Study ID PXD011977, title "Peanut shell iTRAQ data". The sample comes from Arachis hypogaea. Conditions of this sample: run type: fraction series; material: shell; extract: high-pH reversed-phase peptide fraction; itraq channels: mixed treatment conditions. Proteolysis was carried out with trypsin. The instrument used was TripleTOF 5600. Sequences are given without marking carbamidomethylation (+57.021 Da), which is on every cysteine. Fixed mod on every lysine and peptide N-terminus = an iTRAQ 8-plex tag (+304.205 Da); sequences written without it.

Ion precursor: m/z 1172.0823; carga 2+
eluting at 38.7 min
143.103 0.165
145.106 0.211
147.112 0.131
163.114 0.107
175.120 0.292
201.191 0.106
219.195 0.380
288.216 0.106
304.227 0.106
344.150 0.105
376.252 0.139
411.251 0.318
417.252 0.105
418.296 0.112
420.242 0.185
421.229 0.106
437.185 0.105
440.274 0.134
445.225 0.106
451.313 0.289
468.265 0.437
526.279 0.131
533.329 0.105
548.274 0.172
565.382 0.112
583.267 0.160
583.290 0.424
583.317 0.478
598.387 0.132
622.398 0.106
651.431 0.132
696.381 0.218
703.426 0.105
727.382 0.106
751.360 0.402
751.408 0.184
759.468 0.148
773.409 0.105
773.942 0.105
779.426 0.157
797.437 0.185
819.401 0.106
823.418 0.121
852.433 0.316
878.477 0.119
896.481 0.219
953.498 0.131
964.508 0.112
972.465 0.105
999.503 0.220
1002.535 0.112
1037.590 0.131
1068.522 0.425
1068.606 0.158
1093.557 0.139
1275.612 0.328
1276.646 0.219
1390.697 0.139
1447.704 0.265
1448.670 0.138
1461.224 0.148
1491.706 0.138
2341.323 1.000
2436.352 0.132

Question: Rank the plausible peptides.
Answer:
- YDLTVGDYLFTPAGDVHR 0.98

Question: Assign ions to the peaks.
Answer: 583.290 y5 | 411.251 y3 | 852.433 y8 | 175.120 y1 | 1447.704 y13 | 999.503 y9 | 696.381 b3 | 797.437 b4 | 548.274 y10-NH3++ | 779.426 b4-H2O | 1390.697 y12 | 440.274 a1 | 526.279 y4 | 878.477 b5-H2O

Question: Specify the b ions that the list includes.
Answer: b3 and b4.

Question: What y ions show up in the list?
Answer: y1, y3, y4, y5, y8, y9, y12 and y13.